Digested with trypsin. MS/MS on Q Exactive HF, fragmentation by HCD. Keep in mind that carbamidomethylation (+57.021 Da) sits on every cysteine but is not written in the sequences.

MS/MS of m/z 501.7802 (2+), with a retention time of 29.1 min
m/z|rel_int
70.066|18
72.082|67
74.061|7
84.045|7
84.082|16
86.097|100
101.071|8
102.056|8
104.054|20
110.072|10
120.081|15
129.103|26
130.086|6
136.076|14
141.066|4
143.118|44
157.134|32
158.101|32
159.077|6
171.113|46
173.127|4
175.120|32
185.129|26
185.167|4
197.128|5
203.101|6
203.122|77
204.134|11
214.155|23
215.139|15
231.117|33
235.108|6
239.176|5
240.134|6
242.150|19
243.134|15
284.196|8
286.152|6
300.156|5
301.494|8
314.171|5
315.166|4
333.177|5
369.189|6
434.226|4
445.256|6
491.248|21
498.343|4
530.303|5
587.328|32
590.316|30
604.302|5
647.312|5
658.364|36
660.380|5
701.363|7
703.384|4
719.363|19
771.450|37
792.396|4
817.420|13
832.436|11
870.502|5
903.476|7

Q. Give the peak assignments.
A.
ion	m/z
y2	204.134
y3	333.177
y4	434.226
y5	491.248
y6	590.316
y7	719.363
y8	832.436
y9	903.476
b2	171.113
b3	284.196
y1-H2O	129.103
y1-NH3	130.086
y3-H2O	315.166
a2	143.118
internal-ALE	314.171
immonium V	72.082
immonium T	74.061
immonium E-H2O	84.045
immonium K-NH3	84.082
immonium L/I	86.097
immonium E	102.056

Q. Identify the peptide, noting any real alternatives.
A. {"VALEVGTEGK": "99%"}

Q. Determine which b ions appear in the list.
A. b2 and b3.

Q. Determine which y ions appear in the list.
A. y2, y3, y4, y5, y6, y7, y8 and y9.